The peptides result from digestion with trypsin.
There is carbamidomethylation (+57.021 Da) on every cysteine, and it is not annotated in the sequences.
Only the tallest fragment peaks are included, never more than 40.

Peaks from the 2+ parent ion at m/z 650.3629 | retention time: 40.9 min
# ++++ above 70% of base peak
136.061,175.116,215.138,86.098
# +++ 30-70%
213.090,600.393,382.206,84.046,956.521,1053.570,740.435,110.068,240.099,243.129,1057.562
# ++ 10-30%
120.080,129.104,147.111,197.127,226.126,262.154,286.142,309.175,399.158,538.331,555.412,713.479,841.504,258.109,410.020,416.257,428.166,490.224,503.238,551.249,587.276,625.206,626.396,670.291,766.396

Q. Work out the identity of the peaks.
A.
175.116,y1 +R
626.396,y6
740.435,y7 +N
841.504,y8 +T
956.521,y9 +D
1053.570,y10 +P
538.331,y5-NH3
86.098,imm L/I
120.080,imm F

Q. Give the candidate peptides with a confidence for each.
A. {"FVPDTNAPLGIR": "probable, 90%", "EIEQSIALIQR": "outside chance, 10%"}
More than one sequence is compatible with the scan.